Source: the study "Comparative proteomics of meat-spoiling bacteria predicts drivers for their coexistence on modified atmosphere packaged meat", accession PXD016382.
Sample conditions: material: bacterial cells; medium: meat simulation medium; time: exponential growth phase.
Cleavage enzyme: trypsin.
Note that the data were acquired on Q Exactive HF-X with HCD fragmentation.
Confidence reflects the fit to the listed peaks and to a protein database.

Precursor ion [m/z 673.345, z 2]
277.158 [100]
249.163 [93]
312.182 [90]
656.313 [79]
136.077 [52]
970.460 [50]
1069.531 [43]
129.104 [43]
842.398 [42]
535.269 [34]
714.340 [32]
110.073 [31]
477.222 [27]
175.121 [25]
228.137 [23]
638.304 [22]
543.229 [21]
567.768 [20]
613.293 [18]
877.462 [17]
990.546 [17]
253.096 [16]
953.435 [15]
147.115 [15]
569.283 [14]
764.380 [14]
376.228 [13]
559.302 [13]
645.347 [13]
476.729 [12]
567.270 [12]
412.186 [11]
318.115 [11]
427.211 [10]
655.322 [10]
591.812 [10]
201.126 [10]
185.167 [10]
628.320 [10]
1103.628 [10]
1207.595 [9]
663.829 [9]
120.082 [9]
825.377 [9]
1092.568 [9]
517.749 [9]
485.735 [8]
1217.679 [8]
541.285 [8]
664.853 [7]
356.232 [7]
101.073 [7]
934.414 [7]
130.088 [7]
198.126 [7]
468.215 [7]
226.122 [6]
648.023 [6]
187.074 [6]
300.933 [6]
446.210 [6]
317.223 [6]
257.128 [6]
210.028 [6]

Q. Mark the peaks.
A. 175.121 is y1 +R; 312.182 is y2 +H; 427.211 is y3 +D; 613.293 is y4 +W; 714.340 is y5 +T; 842.398 is y6 +Q; 970.460 is y7 +Q; 485.735 is y7^2; 1069.531 is y8 +V; 535.269 is y8^2; 591.812 is y9^2 +L; 277.158 is b2 +YL; 376.228 is b3 +V; 825.377 is y6-NH3; 953.435 is y7-NH3; 476.729 is y7-H2O^2; 477.222 is y7-NH3^2; 249.163 is a2; 228.137 is int. VQ; 253.096 is int. DH; 257.128 is int. QQ; 101.073 is Imm-Q; 110.073 is Imm-H; 136.077 is Imm-Y

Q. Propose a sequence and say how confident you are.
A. YLVQQTWDHR, 99%